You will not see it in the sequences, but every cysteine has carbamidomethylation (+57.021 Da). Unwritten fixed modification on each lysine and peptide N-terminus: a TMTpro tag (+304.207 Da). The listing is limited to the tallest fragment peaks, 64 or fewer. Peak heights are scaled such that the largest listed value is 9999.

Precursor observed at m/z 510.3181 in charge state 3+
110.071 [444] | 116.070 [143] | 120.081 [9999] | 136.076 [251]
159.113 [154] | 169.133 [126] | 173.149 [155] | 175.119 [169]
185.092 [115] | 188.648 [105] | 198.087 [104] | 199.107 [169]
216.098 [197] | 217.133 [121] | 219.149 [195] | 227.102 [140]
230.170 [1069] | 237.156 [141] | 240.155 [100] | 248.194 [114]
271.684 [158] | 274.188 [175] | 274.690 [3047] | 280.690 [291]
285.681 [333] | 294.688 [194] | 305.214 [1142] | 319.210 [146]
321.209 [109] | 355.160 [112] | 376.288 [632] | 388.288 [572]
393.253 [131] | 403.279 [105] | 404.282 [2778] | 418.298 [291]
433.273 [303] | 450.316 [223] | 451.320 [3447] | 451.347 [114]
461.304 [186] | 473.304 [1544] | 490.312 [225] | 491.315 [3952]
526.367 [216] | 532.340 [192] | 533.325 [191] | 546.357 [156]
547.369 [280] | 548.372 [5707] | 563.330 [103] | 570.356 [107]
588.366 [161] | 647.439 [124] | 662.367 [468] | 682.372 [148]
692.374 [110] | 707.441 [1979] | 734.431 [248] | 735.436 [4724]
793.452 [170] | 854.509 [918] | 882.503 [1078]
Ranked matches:
1. VSPFFVPK, probability 99%
Elemental formula: C63[13C]14H119N11[15N]4O16
Error: +0.9 ppm
Explained intensity: 81%
Bonds covered: 7 of 7
Protein match: 3-oxoacyl-[acyl-carrier-protein] synthase, mitochondrial (OXSM, Q9NWU1)
Protein's organism: Homo sapiens
Precursor neutral mass: 1527.932 Da
Order not shown by the fragments: none
Peak labels: 451.320 = y1 +K, 548.372 = y2 +P, 274.690 = y2^2+, 647.439 = y3 +V, 563.330 = y7^2+, 404.282 = b1 +V, 491.315 = b2 +S, 588.366 = b3 +P, 735.436 = b4 +F, 882.503 = b5 +F, 473.304 = b2-H2O, 570.356 = b3-H2O, 376.288 = a1, 707.441 = a4, 854.509 = a5, 185.092 = int SP, 120.081 = imm(F), 305.214 = cleaved tag

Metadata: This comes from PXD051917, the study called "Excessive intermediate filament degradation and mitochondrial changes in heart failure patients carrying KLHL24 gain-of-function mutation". Organism: Homo sapiens. The protease here was trypsin. Fragmentation was carried out by HCD, with Orbitrap Exploris 480 as the instrument.